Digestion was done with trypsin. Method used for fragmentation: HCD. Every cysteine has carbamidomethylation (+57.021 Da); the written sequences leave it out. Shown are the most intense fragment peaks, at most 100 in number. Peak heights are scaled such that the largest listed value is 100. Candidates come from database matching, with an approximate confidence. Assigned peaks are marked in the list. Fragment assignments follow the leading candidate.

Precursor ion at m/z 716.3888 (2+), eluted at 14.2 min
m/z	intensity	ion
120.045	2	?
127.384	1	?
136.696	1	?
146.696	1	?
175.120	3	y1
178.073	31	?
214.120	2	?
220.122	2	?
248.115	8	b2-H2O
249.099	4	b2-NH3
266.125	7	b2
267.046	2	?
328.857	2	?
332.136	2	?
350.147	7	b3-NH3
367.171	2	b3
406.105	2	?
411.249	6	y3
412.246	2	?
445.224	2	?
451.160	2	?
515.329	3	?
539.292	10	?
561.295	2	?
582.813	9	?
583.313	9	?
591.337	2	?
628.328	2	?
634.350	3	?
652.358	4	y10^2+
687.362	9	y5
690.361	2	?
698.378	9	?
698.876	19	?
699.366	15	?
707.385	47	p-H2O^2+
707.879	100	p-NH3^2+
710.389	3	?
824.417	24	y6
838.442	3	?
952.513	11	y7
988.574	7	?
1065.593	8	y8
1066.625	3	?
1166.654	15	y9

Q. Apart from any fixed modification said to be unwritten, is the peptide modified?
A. Negative.

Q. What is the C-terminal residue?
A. Arginine, symbol R.

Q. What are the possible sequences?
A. QHTLKHFEHVR
Conf.: high, 99%